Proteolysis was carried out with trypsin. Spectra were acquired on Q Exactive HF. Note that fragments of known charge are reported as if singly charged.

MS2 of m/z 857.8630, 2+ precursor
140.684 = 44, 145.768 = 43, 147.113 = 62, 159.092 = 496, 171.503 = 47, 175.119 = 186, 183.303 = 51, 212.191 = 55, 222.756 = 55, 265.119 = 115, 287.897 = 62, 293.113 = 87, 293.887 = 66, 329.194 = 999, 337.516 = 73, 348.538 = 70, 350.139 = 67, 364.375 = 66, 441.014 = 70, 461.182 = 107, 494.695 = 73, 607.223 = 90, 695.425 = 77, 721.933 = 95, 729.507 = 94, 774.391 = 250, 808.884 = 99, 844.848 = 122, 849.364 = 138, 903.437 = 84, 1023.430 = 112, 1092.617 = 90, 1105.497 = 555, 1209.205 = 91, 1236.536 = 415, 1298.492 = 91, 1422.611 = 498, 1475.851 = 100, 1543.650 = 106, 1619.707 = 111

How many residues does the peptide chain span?
14 residues.

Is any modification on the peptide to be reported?
No modifications to list.

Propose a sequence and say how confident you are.
EYWMDSEGEMKPGR (99%)

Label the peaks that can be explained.
y1	175.119
y3	329.194
y7	774.391
y8	903.437
y10	1105.497
y11	1236.536
y12	1422.611
b2	293.113
b3-H2O	461.182
a2	265.119
W immonium	159.092

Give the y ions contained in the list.
y1, y3, y7, y8, y10, y11 and y12.

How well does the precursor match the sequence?
The m/z calculates to 857.8636, so the error is -0.7 ppm.

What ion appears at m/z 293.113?
The m/z 293.113 peak is b2, meaning the first 2 residues (EY), charge 1+.